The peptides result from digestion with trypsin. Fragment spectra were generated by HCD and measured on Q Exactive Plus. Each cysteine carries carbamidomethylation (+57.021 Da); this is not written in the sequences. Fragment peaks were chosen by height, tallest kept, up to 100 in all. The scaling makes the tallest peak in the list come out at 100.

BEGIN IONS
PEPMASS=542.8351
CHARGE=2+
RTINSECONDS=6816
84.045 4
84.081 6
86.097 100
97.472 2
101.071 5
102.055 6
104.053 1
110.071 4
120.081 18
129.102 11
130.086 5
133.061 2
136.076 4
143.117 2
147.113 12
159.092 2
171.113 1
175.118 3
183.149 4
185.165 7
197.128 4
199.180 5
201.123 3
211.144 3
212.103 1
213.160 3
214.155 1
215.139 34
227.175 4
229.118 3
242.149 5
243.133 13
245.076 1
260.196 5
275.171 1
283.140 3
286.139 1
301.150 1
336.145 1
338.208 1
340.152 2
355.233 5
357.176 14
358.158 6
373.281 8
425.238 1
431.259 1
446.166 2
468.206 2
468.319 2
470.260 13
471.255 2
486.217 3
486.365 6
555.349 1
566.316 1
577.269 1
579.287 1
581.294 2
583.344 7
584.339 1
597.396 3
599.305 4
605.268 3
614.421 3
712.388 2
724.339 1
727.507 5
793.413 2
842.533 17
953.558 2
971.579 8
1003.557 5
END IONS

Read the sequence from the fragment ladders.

The precursor appears at m/z 542.8351 with charge 2+; its neutral mass is 1083.656 Da.

The y series goes from the C-terminus, and its starting value is water plus a proton (19.018):
y1 147.113: +128.095 = K
y2 260.196: +113.083 = L/I
y3 373.281: +113.085 = L/I
y4 486.365: +113.084 = L/I
y5 614.421: +128.056 = Q
y6 727.507: +113.086 = L/I
y7 842.533: +115.026 = D
y8 971.579: +129.046 = E
Remainder from the last y ion to MH+: 113.08 = L/I

b fragments, read from the N-terminus, starting with one proton (1.007):
b2 243.133: +242.126 = maybe E + L/I, or K + N; order not shown
b3 358.158: +115.025 = D
b5 599.305: +241.147 = maybe L/I + Q; order not shown
b6 712.388: +113.083 = L/I
How far from the last b ion to MH+ minus water? 354.26 = unidentified residues

The peptide comes out as LEDLQILIK, calculated mass 1083.654 Da. The masses do not tell L from I, so that choice is not read from the ladders.

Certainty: 99%
Marked peaks: 147.113: y1 +K; 260.196: y2 +I; 373.281: y3 +L; 486.365: y4 +I; 614.421: y5 +Q; 727.507: y6 +L; 842.533: y7 +D; 971.579: y8 +E; 243.133: b2 +LE; 358.158: b3 +D; 599.305: b5 +LQ; 712.388: b6 +I; 129.102: y1-H2O; 130.086: y1-NH3; 597.396: y5-NH3; 953.558: y8-H2O; 340.152: b3-H2O; 581.294: b5-H2O; 215.139: a2; 199.180: internal-IL-CO; 201.123: internal-DL-CO; 214.155: internal-LQ-CO; 227.175: internal-IL; 229.118: internal-DL; 242.149: internal-LQ; 245.076: internal-ED; 355.233: internal-LQI; 357.176: internal-DLQ; 468.319: internal-LQIL; 470.260: internal-DLQI; 486.217: internal-EDLQ; 84.045: imm E-H2O; 84.081: imm K-NH3; 86.097: imm L/I; 101.071: imm Q; 102.055: imm E